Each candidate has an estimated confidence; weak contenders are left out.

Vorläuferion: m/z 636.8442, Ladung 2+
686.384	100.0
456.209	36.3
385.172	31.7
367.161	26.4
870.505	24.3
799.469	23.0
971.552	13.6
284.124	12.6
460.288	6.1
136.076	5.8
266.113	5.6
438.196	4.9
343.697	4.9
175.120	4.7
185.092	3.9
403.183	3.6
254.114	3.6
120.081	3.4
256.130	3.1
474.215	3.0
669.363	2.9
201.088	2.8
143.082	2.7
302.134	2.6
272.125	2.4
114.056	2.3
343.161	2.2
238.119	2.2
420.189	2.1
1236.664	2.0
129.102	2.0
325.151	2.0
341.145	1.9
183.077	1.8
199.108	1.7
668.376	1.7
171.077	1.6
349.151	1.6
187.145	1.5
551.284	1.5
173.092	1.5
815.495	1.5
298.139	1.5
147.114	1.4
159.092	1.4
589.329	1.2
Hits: {"(+42.01)-ASTTAIPEATLR": "99%"}
Theoretical neutral mass: 1271.6721 Da
Error: +1.3 ppm
Matched intensity: 76%
Cleavages seen: 9 of 11
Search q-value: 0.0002
Protein match: Dolichyl-phosphate-mannose--protein mannosyltransferase (SMACR_08483, A0A8S8ZXY6)
Position in protein: 2-13
Protein's organism: Sordaria macrospora
Order taken from the database: A9-L11
Peak annotations: 686.384 y6, 456.209 b5-18, 385.172 b4-18, 870.505 y8, 799.469 y7, 971.552 y9, 284.124 b3-18, 460.288 y4, 343.697 y6^2, 175.120 y1, 403.183 b4, 474.215 b5, 669.363 y6-17, 201.088 b2, 302.134 b3, 114.056 b1, 183.077 b2-18, 668.376 y6-18, 173.092 a2, 298.139 int. PEA, 589.329 y5

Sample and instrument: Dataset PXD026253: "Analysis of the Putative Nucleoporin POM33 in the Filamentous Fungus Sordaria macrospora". The sample was prepared from Sordaria macrospora. Sample conditions: material: mycelium; medium: biomalt maize medium (BMM), liquid; time: 3 days growth; extract: anti-TagRFP-T pulldown, in-gel tryptic digest. Enzymatic digestion was performed using trypsin. The instrument in this experiment was Q Exactive HF. These are deconvoluted peaks, so an ion of higher charge, the precursor included, can appear at its 1+ m/z.